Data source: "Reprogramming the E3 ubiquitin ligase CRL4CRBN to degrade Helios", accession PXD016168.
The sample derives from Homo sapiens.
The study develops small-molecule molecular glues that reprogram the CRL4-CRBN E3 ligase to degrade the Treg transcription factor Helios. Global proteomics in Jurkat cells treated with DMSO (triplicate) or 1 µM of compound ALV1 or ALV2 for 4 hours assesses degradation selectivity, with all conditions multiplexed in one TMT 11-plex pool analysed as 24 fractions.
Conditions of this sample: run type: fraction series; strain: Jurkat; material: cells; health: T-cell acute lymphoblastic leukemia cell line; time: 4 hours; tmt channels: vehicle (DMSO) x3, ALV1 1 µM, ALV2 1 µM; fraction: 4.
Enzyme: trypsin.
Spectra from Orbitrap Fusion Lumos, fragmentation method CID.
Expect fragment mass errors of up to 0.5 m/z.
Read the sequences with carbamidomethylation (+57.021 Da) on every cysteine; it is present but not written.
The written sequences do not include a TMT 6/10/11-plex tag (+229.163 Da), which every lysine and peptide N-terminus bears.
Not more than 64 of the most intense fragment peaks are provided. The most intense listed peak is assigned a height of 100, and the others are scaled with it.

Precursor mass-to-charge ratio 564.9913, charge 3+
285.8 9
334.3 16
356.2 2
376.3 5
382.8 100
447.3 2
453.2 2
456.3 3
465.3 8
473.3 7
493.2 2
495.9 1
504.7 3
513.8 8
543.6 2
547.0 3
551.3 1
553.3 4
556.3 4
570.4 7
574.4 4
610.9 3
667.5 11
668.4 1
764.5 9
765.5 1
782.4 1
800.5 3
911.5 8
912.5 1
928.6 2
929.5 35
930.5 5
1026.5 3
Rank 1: ESGLLAEQYPK
P(correct): 0.95
Molecular formula: C71[13C]8H127N15[15N]2O23
Explained intensity: 68%
Precursor neutral mass: 1691.952 Da
Order not shown by the fragments: E1-A6, Q8-Y9
Assigned peaks: y_4^2+ 382.8; b_7 929.5; y_4 764.5; b_7^2+ 465.3; b_7-18 911.5; y_2 473.3; b_7 iso1 930.5; y_1 376.3; b_9^2+ 610.9; b_6 800.5; b_5-18^2+ 356.2; y_4 iso1 765.5; b_7-18 iso1 912.5